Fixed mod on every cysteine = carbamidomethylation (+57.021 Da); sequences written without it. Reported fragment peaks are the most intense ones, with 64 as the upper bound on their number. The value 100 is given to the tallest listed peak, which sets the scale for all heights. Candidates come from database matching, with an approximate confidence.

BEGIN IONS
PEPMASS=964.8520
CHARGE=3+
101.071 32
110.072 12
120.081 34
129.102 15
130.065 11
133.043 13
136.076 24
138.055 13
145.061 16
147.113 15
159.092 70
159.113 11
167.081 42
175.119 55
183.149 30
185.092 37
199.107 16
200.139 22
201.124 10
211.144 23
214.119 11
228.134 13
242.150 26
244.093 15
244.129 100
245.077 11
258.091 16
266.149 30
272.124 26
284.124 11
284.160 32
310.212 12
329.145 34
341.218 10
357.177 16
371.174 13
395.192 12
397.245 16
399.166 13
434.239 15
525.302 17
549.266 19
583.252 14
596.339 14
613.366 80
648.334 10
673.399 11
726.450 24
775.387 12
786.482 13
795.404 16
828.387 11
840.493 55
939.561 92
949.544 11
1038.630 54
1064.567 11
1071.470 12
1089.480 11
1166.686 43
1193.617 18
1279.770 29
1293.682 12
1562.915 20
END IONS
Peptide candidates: {"ETWTTNINEIQPSVLQVVNLPIVER": "90%"}
Mods: none; Chemical formula: C129H210N34O41; Theoretical neutral mass: 2891.5393 Da; Precursor error: -1.8 ppm; Share of listed intensity explained: 48%; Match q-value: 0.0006; Species: Rattus norvegicus; Neutral mass: 2891.534 Da
Annotated peaks: 101.071 [imm(Q)] | 159.092 [imm(W)] | 175.119 [y1] | 266.149 [internal PSV-H2O] | 284.160 [internal PSV] | 310.212 [internal PIV] | 341.218 [internal VLQ] | 357.177 [internal INE] | 397.245 [internal PSVL] | 399.166 [b3-H2O] | 525.302 [internal PSVLQ] | 596.339 [y5-NH3] | 613.366 [y5] | 726.450 [y6] | 828.387 [b7-H2O] | 840.493 [y7] | 939.561 [y8] | 1038.630 [y9] | 1071.470 [b9-H2O] | 1089.480 [b9] | 1166.686 [y10] | 1279.770 [y11] | 1562.915 [y14]

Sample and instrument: Taxon: Rattus norvegicus. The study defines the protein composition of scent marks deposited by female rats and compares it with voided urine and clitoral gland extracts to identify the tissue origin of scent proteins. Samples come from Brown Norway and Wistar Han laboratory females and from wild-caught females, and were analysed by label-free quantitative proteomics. Scent marks, urine or clitoral gland extracts diluted in 25 mM ammonium bicarbonate, in-solution trypsin digestion; nanoLC C18 (50 cm) 3-40% acetonitrile gradient, Q Exactive or Q Exactive HF, DDA top-10 HCD, label-free quantification. Recorded for this sample: method: nanoLC-MS/MS, data-dependent acquisition, label-free. Digested with trypsin.